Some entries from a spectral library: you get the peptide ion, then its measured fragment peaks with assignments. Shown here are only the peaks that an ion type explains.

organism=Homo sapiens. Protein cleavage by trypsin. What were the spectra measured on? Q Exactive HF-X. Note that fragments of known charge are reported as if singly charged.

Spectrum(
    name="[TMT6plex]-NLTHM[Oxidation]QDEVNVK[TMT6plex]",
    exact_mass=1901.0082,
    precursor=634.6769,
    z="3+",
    m_z=[110.071, 230.170, 376.275, 475.344, 558.345, 589.387, 667.408, 677.393, 688.455, 695.404, 778.440, 842.438, 1021.526, 1085.524],
    int=[999, 930, 713, 180, 575, 563, 317, 174, 226, 575, 279, 206, 447, 206],
    assignment=["Imm-H", "tag ion", "y1", "y2", "b3", "y3", "a4", "b4-H2O", "y4", "b4", "b5-CH4SO", "b5", "b7-CH4SO", "b7"]
)
Match confidence: 99%

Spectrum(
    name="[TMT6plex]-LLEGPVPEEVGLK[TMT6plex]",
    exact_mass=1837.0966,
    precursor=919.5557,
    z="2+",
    m_z=[230.170, 315.259, 343.254, 356.145, 376.276, 456.339, 489.360, 546.382, 557.387, 585.381, 642.403, 645.451, 774.494, 810.530, 838.525, 1000.589, 1193.661, 1196.712, 1253.725, 1382.770],
    int=[999, 196, 480, 93, 541, 306, 105, 342, 88, 444, 256, 183, 88, 273, 324, 668, 89, 92, 282, 74],
    assignment=["tag ion", "a1", "b1", "internal PEE", "y1", "b2", "y2", "y3", "a3", "b3", "b4", "y4", "y5", "a6", "b6", "y7", "b9", "y9", "y10", "y11"]
)
Match confidence: 99%